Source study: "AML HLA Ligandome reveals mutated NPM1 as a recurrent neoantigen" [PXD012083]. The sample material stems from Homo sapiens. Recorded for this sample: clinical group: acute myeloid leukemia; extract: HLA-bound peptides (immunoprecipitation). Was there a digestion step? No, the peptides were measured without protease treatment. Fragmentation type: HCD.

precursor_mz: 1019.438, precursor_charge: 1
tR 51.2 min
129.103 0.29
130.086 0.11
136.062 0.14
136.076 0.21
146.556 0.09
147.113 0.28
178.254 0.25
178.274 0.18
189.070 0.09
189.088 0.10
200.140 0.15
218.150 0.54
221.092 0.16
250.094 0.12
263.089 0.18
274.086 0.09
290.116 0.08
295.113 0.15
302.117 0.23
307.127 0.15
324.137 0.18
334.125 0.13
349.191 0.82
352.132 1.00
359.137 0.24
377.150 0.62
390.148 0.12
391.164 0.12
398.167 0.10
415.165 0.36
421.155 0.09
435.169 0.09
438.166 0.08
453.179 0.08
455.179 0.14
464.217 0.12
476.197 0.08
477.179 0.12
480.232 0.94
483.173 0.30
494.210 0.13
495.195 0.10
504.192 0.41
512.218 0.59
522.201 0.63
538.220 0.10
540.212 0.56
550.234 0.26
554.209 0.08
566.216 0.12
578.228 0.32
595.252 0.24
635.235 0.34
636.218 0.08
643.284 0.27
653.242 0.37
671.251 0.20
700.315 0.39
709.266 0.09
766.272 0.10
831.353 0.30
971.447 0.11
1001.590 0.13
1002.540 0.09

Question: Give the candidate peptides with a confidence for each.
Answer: STMGYMMAK (prob. 99%)

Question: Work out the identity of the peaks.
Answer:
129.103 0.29 [y1-H2O]
130.086 0.11 [n/a]
136.062 0.14 [n/a]
136.076 0.21 [imm(Y)]
146.556 0.09 [n/a]
147.113 0.28 [y1]
178.254 0.25 [n/a]
178.274 0.18 [n/a]
189.070 0.09 [int. MG]
189.088 0.10 [b2]
200.140 0.15 [y2-H2O]
218.150 0.54 [y2]
221.092 0.16 [int. GY]
250.094 0.12 [n/a]
263.089 0.18 [int. MM]
274.086 0.09 [n/a]
290.116 0.08 [int. TMG]
295.113 0.15 [int. YM]
302.117 0.23 [n/a]
307.127 0.15 [n/a]
324.137 0.18 [n/a]
334.125 0.13 [int. MMA]
349.191 0.82 [y3]
352.132 1.00 [int. MGY]
359.137 0.24 [b4-H2O]
377.150 0.62 [b4]
390.148 0.12 [n/a]
391.164 0.12 [n/a]
398.167 0.10 [n/a]
415.165 0.36 [n/a]
421.155 0.09 [n/a]
435.169 0.09 [n/a]
438.166 0.08 [n/a]
453.179 0.08 [int. TMGY]
455.179 0.14 [n/a]
464.217 0.12 [n/a]
476.197 0.08 [n/a]
477.179 0.12 [n/a]
480.232 0.94 [y4]
483.173 0.30 [int. MGYM]
494.210 0.13 [n/a]
495.195 0.10 [n/a]
504.192 0.41 [n/a]
512.218 0.59 [a5]
522.201 0.63 [b5-H2O]
538.220 0.10 [n/a]
540.212 0.56 [b5]
550.234 0.26 [n/a]
554.209 0.08 [n/a]
566.216 0.12 [n/a]
578.228 0.32 [n/a]
595.252 0.24 [n/a]
635.235 0.34 [n/a]
636.218 0.08 [n/a]
643.284 0.27 [n/a]
653.242 0.37 [b6-H2O]
671.251 0.20 [b6]
700.315 0.39 [y6]
709.266 0.09 [n/a]
766.272 0.10 [n/a]
831.353 0.30 [y7]
971.447 0.11 [n/a]
1001.590 0.13 [n/a]
1002.540 0.09 [n/a]

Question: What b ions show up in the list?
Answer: b2, b4, b5 and b6.

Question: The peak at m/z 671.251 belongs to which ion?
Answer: m/z 671.251: b6, the first 6 residues (STMGYM), charge 1+.

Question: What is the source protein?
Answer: Heat shock protein HSP 90-beta (HSP90AB1, P08238), residues 615 to 623 (not unique: other genes encoding it, 1).

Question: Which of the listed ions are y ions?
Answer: y1, y2, y3, y4, y6 and y7.